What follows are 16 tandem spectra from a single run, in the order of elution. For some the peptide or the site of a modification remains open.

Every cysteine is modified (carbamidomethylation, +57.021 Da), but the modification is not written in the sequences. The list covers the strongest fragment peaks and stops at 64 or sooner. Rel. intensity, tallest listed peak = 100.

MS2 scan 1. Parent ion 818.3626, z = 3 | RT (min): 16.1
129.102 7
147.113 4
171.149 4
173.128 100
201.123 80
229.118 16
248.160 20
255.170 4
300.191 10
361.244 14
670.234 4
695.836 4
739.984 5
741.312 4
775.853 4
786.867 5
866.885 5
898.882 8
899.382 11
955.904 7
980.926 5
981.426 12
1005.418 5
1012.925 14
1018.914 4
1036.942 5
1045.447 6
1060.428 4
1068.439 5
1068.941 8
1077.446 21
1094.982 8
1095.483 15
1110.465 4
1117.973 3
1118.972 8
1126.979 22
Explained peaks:
- y1, 147.113
- y2, 248.160
- y3, 361.244
- y15^2+, 898.882
- y16^2+, 955.904
- y17^2+, 1012.925
- y18^2+, 1077.446
- y19^2+, 1126.979
- b2, 201.123
- b3, 300.191
- y1-H2O, 129.102
- y15-CH4SO^2+, 866.885
- y17-CH4SO^2+, 980.926
- y18-CH4SO^2+, 1045.447
- y18-H2O^2+, 1068.439
- y18-NH3^2+, 1068.941
- y19-CH4SO^2+, 1094.982
- y19-H2O^2+, 1117.973
- a2, 173.128
- internal VE, 229.118
- y15^2+ M+1, 899.382
- y17-CH4SO^2+ M+1, 981.426
- y19-CH4SO^2+ M+1, 1095.483
Potential peptides: {"TVVENNCSCGTEHETM(ox)QVLTK": 0.90}
Precursor error: -0.4 ppm
Order not fixed by the main ion series: T1-V2, C7-V18

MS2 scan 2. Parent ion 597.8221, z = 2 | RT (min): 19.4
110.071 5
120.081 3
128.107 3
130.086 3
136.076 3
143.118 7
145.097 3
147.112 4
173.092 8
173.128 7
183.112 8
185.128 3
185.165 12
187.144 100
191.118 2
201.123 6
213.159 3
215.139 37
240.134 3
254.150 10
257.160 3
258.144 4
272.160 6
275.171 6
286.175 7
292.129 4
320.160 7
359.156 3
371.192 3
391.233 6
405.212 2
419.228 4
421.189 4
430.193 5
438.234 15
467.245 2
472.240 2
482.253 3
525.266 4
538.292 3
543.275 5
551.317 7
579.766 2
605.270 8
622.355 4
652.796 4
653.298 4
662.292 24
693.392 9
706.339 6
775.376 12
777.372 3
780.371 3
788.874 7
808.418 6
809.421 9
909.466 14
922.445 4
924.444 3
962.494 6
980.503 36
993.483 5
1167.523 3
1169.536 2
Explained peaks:
- y1, 147.112
- y2, 275.171
- y3, 438.234
- y4, 551.317
- y5, 622.355
- y6, 693.392
- y7, 808.418
- y8, 909.466
- y9, 980.503
- b2, 215.139
- b3, 286.175
- y1-NH3, 130.086
- y2-H2O, 257.160
- y2-NH3, 258.144
- y9-H2O, 962.494
- y10-H2O^2+, 538.292
- a2, 187.144
- internal AT-CO, 145.097
- internal AT, 173.092
- internal LA, 185.128
- internal YQ, 292.129
- internal ATDA, 359.156
- internal DAAL, 371.192
- internal LYQ, 405.212
- internal AALY, 419.228
- immonium Y, 136.076
Potential peptides: {"TLATDAALYQK": 0.99}
Precursor error: +0.4 ppm
Order not fixed by the main ion series: T1-L2

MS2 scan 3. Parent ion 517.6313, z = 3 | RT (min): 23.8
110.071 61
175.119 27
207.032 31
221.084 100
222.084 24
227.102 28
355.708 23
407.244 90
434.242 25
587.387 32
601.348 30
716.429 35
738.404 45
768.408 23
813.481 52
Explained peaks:
- y1, 175.119
- y5, 587.387
- y6, 716.429
- y7, 813.481
- y7^2+, 407.244
- b5, 601.348
- b6, 738.404
- internal PE, 227.102
- immonium H, 110.071
Potential peptides: {"SRPFIHPEVSLLR": 0.90}
Precursor error: -0.5 ppm
Order not fixed by the main ion series: S1-I5, V9-L12

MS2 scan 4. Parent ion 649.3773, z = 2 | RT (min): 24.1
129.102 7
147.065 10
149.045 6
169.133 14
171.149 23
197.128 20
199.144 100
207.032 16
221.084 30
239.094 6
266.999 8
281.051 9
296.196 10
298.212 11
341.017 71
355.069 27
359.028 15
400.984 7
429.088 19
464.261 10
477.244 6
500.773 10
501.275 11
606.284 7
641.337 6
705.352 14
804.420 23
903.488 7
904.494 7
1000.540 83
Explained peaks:
- y9, 1000.540
- y9^2+, 500.773
- b2, 199.144
- b3, 298.212
- y1-H2O, 129.102
- a2, 171.149
- y9^2+ M+1, 501.275
Potential peptides: {"VVVDSGLERVPK": 0.60}

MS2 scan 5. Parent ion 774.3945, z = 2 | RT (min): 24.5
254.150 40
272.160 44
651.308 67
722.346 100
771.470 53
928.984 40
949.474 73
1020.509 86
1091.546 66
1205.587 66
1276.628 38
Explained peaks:
- y5, 651.308
- y6, 722.346
- y8, 949.474
- y9, 1020.509
- y10, 1091.546
- y11, 1205.587
- y12, 1276.628
- b3, 272.160
- b3-H2O, 254.150
Potential peptides: {"ATVANAANLAAFEER": 0.99}
Precursor error: +0.3 ppm
Order not fixed by the main ion series: A1-V3, N8-L9, A11-R15

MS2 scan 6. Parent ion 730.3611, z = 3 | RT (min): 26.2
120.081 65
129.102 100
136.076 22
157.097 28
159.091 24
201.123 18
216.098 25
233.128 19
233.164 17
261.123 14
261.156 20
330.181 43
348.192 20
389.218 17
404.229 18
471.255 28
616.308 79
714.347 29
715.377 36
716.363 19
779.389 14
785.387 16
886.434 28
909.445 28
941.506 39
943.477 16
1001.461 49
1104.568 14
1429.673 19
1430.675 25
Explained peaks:
- y3, 404.229
- y5, 616.308
- y6, 715.377
- y12, 1429.673
- y13^2+, 779.389
- y15^2+, 909.445
- b2, 157.097
- y2-NH3, 201.123
- a2, 129.102
- internal SQ, 216.098
- internal PY-CO, 233.128
- internal PY, 261.123
- internal PYK, 389.218
- immonium Y, 136.076
- immonium W, 159.091
- y12 M+1, 1430.675
Potential peptides: {"GVSQPYKPSTWDQVPDWAK": 0.90}
Precursor error: +1.2 ppm
Order not fixed by the main ion series: G1-V2, S3-Q4, P5-Y6, P8-Q13, P15-D16, W17-K19

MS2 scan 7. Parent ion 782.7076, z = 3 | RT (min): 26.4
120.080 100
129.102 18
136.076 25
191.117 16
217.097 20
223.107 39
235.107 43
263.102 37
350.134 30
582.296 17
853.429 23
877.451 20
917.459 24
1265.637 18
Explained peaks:
- y10^2+, 582.296
- y15^2+, 853.429
- y16^2+, 917.459
- b2, 263.102
- b3, 350.134
- y1-H2O, 129.102
- a2, 235.107
- immonium F, 120.080
- immonium Y, 136.076
Potential peptides: {"FDSYQNEVVTHFNSTAM(ox)LVK": 0.90}
Precursor error: +0.5 ppm
Order not fixed by the main ion series: F1-D2, N6-T10, H11-K20

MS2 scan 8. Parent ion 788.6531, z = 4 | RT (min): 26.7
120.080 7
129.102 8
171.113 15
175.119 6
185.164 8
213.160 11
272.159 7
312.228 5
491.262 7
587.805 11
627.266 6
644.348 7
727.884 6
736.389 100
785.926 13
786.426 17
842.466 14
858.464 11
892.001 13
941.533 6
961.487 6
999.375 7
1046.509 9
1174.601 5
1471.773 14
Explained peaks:
- y1, 175.119
- y8, 1046.509
- y9, 1174.601
- y9^2+, 587.805
- y10^2+, 644.348
- y12, 1471.773
- y12^2+, 736.389
- y12^3+, 491.262
- y13^2+, 785.926
- y14^2+, 842.466
- y15^2+, 892.001
- y16^2+, 941.533
- b2, 171.113
- b3, 272.159
- internal VI-CO, 185.164
- internal VI, 213.160
- internal VVI, 312.228
- y13^2+ M+1, 786.426
Potential peptides: {"VATPGNWQDGDEVVIVPSLKDEEEIKQR": 0.90}
Precursor error: -0.0 ppm
Order not fixed by the main ion series: V1-A2, P4-E12, P17-S18, D21-Q27

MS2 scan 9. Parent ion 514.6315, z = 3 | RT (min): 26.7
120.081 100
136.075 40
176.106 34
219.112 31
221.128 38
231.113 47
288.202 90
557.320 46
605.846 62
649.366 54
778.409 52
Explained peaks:
- y2, 288.202
- y10^2+, 557.320
- y11^2+, 605.846
- b2, 219.112
- immonium F, 120.081
Potential peptides: {"AFLPGSLVDTRPIR": 0.90}
Precursor error: +0.1 ppm
Order not fixed by the main ion series: A1-F2, G5-P12, I13-R14

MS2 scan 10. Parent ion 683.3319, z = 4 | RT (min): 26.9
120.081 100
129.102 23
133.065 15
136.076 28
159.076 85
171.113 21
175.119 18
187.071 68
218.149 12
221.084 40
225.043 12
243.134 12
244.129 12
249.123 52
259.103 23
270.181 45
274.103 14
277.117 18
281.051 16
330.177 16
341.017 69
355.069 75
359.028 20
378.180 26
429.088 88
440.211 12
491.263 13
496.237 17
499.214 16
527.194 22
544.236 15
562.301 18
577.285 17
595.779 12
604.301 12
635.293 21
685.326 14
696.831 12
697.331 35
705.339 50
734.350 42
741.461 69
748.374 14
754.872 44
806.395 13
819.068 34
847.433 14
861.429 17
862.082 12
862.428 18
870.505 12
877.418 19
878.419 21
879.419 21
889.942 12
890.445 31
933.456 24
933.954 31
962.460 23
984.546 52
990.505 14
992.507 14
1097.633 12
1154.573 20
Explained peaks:
- y1, 175.119
- y5, 635.293
- y6, 748.374
- y7, 877.418
- y8, 990.505
- y9^2+, 577.285
- y14^2+, 862.428
- b2, 277.117
- y11-H2O^2+, 696.831
- a2, 249.123
- immonium F, 120.081
- immonium Y, 136.076
- y7 M+1, 878.419
- y7 M+2, 879.419
Potential peptides: {"FESTRQEELSLQEYLELCKGDR": 0.90}
Precursor error: +0.7 ppm
Order not fixed by the main ion series: F1-E2, S3-E8, L9-E13, C18-D21
Likely co-fragmented peptide: GIVLNEPSVVAIR (2+, m/z 683.91): b2 171.113, b3 270.181, y7 741.461, y8 870.505, y9 984.546, y10 1097.633

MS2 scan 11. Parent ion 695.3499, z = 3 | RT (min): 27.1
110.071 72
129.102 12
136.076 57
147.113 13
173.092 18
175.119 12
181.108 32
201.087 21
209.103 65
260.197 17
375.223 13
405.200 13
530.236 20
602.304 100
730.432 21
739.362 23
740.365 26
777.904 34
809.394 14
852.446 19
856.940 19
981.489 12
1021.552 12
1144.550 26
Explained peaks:
- y1, 175.119
- y5, 602.304
- y6, 739.362
- y7, 852.446
- y8, 981.489
- y9, 1144.550
- y13^2+, 777.904
- y15^2+, 856.940
- b2, 209.103
- b5, 530.236
- b7, 740.365
- b8-H2O, 809.394
- b8-H2O^2+, 405.200
- a2, 181.108
- immonium H, 110.071
- immonium Y, 136.076
Potential peptides: {"HAYSAPLSIYELHPGSWR": 0.99}
Precursor error: +0.1 ppm
Order not fixed by the main ion series: H1-A2, S4-A5, P6-L7, S8-I9, P14-W17

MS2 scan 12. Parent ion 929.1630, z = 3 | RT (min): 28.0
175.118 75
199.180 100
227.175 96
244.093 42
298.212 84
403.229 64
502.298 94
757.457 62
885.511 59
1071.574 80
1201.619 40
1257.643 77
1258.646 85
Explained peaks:
- y1, 175.118
- y3, 403.229
- y4, 502.298
- y7, 757.457
- y8, 885.511
- y10, 1071.574
- y12, 1257.643
- b2, 227.175
- b3, 298.212
- a2, 199.180
- internal DQ, 244.093
- y12 M+1, 1258.646
Potential peptides: {"IIALYKDGQAVDQLGEGEQGVVVLDR": 0.90}
Precursor error: +0.5 ppm
Order not fixed by the main ion series: L4-L14, G15-E16, G17-E18, G20-V22, L24-D25

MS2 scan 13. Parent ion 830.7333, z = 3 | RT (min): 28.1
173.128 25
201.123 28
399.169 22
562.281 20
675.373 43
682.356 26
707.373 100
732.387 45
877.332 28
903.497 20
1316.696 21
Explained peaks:
- y6, 562.281
- y7, 675.373
- y8, 732.387
- y14, 1316.696
- y15^2+, 707.373
- b2, 201.123
- a2, 173.128
- internal PPGM(ox), 399.169
Potential peptides: {"TVPTM(ox)GAGWCPPGM(ox)LGIGIGGTAEK": 0.90}
Precursor error: +1.1 ppm
Order not fixed by the main ion series: T1-V2, P3-C10, P12-I17, G20-K25

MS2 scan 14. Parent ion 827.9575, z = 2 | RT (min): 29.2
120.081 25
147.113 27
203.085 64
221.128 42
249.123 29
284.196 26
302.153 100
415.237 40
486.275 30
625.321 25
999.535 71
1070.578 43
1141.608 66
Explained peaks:
- y1, 147.113
- y9, 999.535
- y10, 1070.578
- y11, 1141.608
- b2, 203.085
- b3, 302.153
- b4, 415.237
- internal LVA, 284.196
- internal PEGIEV, 625.321
Potential peptides: {"AMVLVAAPEGIEVVEK": 0.90}
Precursor error: -0.4 ppm
Order not fixed by the main ion series: A1-M2, P8-E15

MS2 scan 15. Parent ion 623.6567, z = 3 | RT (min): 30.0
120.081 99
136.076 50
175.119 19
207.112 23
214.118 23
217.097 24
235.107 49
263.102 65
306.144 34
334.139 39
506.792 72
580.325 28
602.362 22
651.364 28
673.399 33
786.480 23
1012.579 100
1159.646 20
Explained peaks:
- y1, 175.119
- y5, 602.362
- y6, 673.399
- y7, 786.480
- y9, 1012.579
- y9^2+, 506.792
- y10, 1159.646
- y10^2+, 580.325
- y12^2+, 651.364
- b2, 263.102
- b3, 334.139
- a2, 235.107
- a3, 306.144
- internal AAA, 214.118
- immonium F, 120.081
- immonium Y, 136.076
Potential peptides: {"FDAYAAAFPELAGELKR": 0.99}
Precursor error: +0.8 ppm
Order not fixed by the main ion series: F1-D2, Y4-A5, P9-E10, G13-K16

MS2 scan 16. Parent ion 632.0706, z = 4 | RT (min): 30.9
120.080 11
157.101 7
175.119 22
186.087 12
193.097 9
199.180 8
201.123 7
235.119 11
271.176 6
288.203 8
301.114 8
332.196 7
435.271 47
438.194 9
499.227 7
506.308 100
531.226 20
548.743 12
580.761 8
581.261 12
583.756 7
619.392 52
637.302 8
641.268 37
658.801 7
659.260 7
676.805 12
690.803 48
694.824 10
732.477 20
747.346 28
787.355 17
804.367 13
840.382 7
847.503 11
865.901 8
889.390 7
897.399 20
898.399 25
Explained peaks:
- y1, 175.119
- y2, 288.203
- y3, 435.271
- y4, 506.308
- y5, 619.392
- y6, 732.477
- y7, 847.503
- b6, 659.260
- b11^2+, 583.756
- b12^2+, 641.268
- b13^2+, 690.803
- b14^2+, 747.346
- b15^2+, 804.367
- b17^2+, 897.399
- y2-NH3, 271.176
- a2, 193.097
- internal NA, 186.087
- internal PH, 235.119
- internal NAD, 301.114
- internal LAF, 332.196
- immonium F, 120.080
Potential peptides: {"GYPHGM(ox)PTTHADVINADLLAFIR": 0.99}
Precursor error: +0.0 ppm
Order not fixed by the main ion series: G1-M6, P7-A11

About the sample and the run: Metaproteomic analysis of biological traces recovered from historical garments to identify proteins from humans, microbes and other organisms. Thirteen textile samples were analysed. Sample conditions: material: biological traces on historical clothing; extract: SDS-PAGE single band, trypsin digest. Protease used: trypsin. Acquisition was done on Orbitrap Astral.